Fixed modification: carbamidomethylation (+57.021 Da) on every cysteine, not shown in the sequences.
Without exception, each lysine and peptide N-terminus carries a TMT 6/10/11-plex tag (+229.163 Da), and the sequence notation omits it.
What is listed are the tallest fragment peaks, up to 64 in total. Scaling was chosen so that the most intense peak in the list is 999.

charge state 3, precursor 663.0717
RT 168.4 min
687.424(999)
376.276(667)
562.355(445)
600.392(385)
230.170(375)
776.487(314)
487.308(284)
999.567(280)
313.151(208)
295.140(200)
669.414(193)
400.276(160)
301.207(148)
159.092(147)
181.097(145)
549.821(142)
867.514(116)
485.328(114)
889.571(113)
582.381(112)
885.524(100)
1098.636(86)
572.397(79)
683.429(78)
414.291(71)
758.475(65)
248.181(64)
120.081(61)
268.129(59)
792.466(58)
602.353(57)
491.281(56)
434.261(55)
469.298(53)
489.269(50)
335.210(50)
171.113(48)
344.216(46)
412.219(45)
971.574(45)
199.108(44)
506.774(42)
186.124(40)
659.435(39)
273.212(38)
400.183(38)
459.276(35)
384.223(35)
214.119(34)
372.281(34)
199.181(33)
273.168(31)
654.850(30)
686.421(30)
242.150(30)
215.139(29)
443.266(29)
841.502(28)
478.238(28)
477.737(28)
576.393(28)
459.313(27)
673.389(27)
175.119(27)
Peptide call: AVSISPTNVILTWK [99%]
Modified residues: only the fixed ones
Calculated monoisotopic mass: 1986.1919 Da
Precursor mass error: +0.7 ppm
Intensity explained: 81%
Bond coverage: 11 of 13
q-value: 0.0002
Neutral mass: 1986.193 Da
Order not fixed by the main ion series: P6-T7, L11-T12
What each peak is:
159.092,W immonium
171.113,internal-PT-CO
181.097,internal-PT-H2O
186.124,internal-NV-CO
199.108,internal-PT
214.119,internal-NV
215.139,internal-LT
230.170,whole tag
273.168,y2-NH3^2+
273.212,a1
295.140,internal-PTN-H2O
301.207,b1
313.151,internal-PTN
372.281,a2
376.276,y1
400.183,internal-SPTN
400.276,b2
412.219,internal-PTNV
459.313,a3
469.298,b3-H2O
487.308,b3
562.355,y2
572.397,a4
582.381,b4-H2O
600.392,b4
669.414,b5-H2O
687.424,b5
758.475,y4-H2O
776.487,y4
867.514,b7-H2O
885.524,b7
889.571,y5
971.574,a8
999.567,b8
1098.636,b9

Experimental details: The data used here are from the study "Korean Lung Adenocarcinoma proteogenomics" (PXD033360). Sample origin: Homo sapiens. Conditions of this sample: material: lung tissue; clinical group: never-smoker lung adenocarcinoma without EGFR or ALK alteration; extract: tryptic peptides, high-pH reversed-phase fraction, global proteome; fraction: 3. The digestion used trypsin. MS instrument: Q Exactive | fragmentation: HCD.